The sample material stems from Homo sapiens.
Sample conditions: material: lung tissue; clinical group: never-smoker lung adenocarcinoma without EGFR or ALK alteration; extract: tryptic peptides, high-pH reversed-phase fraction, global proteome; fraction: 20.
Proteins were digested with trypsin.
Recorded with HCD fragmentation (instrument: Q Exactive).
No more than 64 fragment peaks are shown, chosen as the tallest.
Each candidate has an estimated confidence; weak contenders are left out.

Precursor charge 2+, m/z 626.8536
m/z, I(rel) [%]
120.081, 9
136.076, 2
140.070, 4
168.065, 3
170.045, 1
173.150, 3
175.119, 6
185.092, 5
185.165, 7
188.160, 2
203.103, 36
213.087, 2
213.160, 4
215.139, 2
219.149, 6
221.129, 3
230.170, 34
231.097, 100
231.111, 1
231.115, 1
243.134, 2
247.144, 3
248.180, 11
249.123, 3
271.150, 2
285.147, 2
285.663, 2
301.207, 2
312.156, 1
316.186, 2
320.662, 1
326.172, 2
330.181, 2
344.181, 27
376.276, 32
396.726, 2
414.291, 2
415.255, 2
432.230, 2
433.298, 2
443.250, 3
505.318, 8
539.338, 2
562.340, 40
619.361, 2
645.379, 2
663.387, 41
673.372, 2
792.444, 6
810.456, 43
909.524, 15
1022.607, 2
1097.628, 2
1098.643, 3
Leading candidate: TEIVFTGEK[TMT6plex]
ID confidence: 99%
Other candidates: nothing close
Chemical formula: C54[13C]4H94N11[15N]O18; Monoisotopic mass: 1251.6914 Da; Matched intensity: 87%; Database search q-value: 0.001; Neutral mass: 1251.693 Da
Identified fragments: 376.28: y1, 505.32: y2, 562.34: y3, 663.39: y4, 810.46: y5, 909.52: y6, 1022.61: y7, 231.10: b2, 344.18: b3, 443.25: b4, 645.38: y4-H2O, 792.44: y5-H2O, 396.73: y5-H2O^2, 213.09: b2-H2O, 326.17: b3-H2O, 203.10: a2, 316.19: a3, 415.26: a4, 185.17: internal IV-CO, 213.16: internal IV, 215.14: internal EI-CO, 219.15: internal VF-CO, 221.13: internal FT-CO, 231.11: internal FT-H2O, 243.13: internal EI, 247.14: internal VF, 249.12: internal FT, 120.08: imm. F, 230.17: cleaved tag